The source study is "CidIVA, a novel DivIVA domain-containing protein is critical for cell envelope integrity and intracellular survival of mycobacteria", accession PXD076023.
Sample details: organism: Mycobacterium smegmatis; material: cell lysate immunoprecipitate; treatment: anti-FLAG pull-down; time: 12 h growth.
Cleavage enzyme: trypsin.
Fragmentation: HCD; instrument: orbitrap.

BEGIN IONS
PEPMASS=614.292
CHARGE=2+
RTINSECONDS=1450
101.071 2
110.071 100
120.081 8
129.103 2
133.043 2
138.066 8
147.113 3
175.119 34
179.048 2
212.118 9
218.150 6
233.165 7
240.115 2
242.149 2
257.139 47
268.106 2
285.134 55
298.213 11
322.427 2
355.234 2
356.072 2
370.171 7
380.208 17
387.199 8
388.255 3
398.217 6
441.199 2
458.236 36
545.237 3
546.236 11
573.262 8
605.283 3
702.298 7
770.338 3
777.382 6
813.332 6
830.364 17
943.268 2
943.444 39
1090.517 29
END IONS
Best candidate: HFIQEDAPDR
Posterior probability: 99%
Other candidates: none in contention
Bond coverage: 8 of 9
Observed mass: 1226.569 Da
Residues whose order the peaks leave open: P8-D9
Fragment ions: imm(Q) 101.071, imm(H) 110.071, imm(F) 120.081, y1 175.119, internal-IQ 242.149, a2 257.139, b2 285.134, y3-NH3 370.171, b3-H2O 380.208, y3 387.199, b3 398.217, y4 458.236, y5 573.262, prec-H2O++ 605.283, y6 702.298, b6 770.338, y7-NH3 813.332, y7 830.364, y8 943.444, y9 1090.517